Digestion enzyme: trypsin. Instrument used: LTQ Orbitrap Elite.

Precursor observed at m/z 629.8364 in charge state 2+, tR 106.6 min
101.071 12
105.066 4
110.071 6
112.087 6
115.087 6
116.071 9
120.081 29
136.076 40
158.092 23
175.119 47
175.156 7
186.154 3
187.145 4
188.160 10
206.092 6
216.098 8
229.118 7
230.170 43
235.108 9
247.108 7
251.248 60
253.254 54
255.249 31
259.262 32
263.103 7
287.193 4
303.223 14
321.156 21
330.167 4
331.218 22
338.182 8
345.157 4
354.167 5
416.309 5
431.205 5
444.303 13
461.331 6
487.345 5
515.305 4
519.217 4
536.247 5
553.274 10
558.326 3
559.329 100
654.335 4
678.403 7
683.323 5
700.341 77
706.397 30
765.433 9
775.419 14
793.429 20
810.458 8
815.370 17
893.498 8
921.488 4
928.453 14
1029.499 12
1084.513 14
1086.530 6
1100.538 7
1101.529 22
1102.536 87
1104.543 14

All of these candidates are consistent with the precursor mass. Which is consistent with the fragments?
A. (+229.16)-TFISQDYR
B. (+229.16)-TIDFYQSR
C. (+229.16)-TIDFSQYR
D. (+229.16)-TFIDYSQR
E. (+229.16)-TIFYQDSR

Answer: C, (+229.16)-TIDFSQYR. Tally of matched b and y ions: 6 for A, 9 for B, 12 for C, 5 for D and 5 for E.

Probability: 0.99
Assignments: 101.071: immonium Q; 112.087: immonium R-NH3; 120.081: immonium F; 136.076: immonium Y; 158.092: y1-NH3; 175.119: y1; 216.098: int SQ; 229.118: int ID; 230.170: tag ion; 235.108: int FS; 263.103: int DF; 303.223: a1; 321.156: y2-NH3; 331.218: b1; 338.182: y2; 416.309: a2; 444.303: b2; 536.247: y4-NH3; 553.274: y4; 559.329: b3; 678.403: a4; 700.341: y5; 706.397: b4; 765.433: a5; 775.419: b5-H2O; 793.429: b5; 815.370: y6; 893.498: a6; 921.488: b6; 928.453: y7